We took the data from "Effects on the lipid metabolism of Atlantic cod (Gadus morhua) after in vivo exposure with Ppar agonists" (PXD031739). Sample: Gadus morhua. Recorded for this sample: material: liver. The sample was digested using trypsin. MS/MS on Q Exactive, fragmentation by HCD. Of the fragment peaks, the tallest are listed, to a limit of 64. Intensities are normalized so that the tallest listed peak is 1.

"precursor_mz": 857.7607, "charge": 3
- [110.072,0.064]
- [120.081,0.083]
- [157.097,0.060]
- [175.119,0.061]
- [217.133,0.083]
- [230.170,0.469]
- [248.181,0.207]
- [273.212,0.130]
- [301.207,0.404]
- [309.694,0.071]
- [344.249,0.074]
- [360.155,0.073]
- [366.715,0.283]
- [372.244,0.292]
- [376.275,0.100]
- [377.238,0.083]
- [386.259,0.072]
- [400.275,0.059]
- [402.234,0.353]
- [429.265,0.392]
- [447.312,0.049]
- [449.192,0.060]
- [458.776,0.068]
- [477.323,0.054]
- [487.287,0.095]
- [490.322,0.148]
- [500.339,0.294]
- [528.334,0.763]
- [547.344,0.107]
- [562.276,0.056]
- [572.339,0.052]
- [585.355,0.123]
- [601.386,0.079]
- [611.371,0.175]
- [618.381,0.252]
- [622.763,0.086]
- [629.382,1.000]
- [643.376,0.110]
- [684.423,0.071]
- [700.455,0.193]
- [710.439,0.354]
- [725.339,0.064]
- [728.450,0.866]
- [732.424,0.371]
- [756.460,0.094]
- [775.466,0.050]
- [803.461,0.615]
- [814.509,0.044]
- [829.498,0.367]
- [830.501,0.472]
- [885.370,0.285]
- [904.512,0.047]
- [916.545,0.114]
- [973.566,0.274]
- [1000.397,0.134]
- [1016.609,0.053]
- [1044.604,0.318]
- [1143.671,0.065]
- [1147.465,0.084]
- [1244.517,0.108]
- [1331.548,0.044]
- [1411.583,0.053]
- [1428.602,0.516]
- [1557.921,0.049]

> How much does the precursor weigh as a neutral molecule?
It is 2570.260 Da, since (m/z − 1.00728) × 3 gives that value.

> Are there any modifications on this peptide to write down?
Modified: yes (a TMT 6/10/11-plex tag on the N-terminus, carbamidomethylation on C15 and carbamidomethylation on C18).

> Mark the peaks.
803.461 = b5, 1428.602 = y11, 230.170 = intact tag, 732.424 = b4, 1044.604 = b8, 885.370 = y6, 973.566 = b7, 618.381 = b3, 490.322 = b2, 1000.397 = y7, 916.545 = b6, 1244.517 = y9, 622.763 = y9++, 1147.465 = y8, 120.081 = F immonium, 377.238 = b1, 360.155 = int PFD, 1143.671 = b9, 725.339 = y5, 175.119 = y1, 449.192 = y3, 562.276 = y4, 1016.609 = a8, 1411.583 = y11-NH3, 775.466 = a5, 1331.548 = y10

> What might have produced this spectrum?
[TMT6plex]-FLQNALGAVPSPFDC[Carbamidomethyl]YLC[Carbamidomethyl]NR
Certainty: 99%

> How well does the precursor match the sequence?
The m/z calculates to 857.7610, so the error is -0.4 ppm.

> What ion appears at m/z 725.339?
The peak at m/z 725.339 is assigned to y5, which represents the last 5 residues (YLCNR), charge 1+.

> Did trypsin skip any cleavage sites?
Zero missed sites.